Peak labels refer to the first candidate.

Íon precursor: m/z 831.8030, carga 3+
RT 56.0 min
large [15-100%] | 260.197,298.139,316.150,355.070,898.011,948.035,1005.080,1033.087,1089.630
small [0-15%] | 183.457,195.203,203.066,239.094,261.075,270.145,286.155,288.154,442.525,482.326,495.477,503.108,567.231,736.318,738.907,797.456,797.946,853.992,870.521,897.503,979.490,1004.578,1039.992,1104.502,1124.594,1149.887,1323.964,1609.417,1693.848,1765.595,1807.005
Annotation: 203.066 b2 | 260.197 y2 | 288.154 a3 | 298.139 b3-18 | 316.150 b3 | 797.456 y14(2+) | 853.992 y15(2+) | 897.503 y16(2+) | 898.011 y16(2+) M+1 | 948.035 y17(2+) | 1004.578 y18(2+) | 1005.080 y18(2+) M+1 | 1033.087 y19(2+) | 1089.630 y20(2+) | 1124.594 y10
Hits: {"DSLIGLTSLSLIRPEAFSYGILK": "good"}
Elemental formula: C115H189N27O34; Theoretical neutral mass: 2492.3890 Da; Error: -0.7 ppm; Backbone bonds with an ion: 10 of 22; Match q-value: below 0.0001; Taxon: Chaetomium thermophilum; Precursor neutral mass: 2492.387 Da; Order not shown by the fragments: D1-S2, S10-R13, P14-I21, L22-K23

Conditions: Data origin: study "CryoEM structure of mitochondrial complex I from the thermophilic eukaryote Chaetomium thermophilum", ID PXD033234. Sample organism: Thermochaetoides thermophila. Sample conditions: material: purified mitochondrial complex I. The peptides come from proteins digested with trypsin. For these measurements the instrument was Orbitrap Fusion Lumos and fragmentation was done by HCD.